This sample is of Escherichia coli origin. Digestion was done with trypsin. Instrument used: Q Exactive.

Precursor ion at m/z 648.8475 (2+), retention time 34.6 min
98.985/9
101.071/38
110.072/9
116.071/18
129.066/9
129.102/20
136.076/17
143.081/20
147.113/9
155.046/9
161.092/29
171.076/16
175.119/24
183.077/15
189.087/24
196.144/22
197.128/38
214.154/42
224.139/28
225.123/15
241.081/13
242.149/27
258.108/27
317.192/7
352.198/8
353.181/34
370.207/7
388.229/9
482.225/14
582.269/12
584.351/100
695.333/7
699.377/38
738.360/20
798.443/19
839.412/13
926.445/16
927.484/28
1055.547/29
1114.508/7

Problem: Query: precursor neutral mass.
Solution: Evaluating 2 × (m/z − 1.00728) gives 1295.680 Da.

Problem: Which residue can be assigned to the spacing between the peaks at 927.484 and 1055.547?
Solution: The spacing comes out at 128.063. That corresponds to glutamine (Q), residue mass 128.059.

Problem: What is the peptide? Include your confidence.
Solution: QLQEVDPVAAAR
Confidence: 99%

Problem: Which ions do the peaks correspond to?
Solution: 175.119 y1 | 317.192 y3 | 388.229 y4 | 584.351 y6 | 699.377 y7 | 798.443 y8 | 927.484 y9 | 1055.547 y10 | 242.149 b2 | 370.207 b3 | 224.139 b2-18 | 225.123 b2-17 | 352.198 b3-18 | 353.181 b3-17 | 482.225 b4-17 | 695.333 b6-18 | 101.071 a1 | 214.154 a2 | 143.081 internal AA | 197.128 internal PV | 258.108 internal QE

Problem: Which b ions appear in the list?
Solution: b2 and b3.

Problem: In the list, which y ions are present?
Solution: y1, y3, y4, y6, y7, y8, y9 and y10.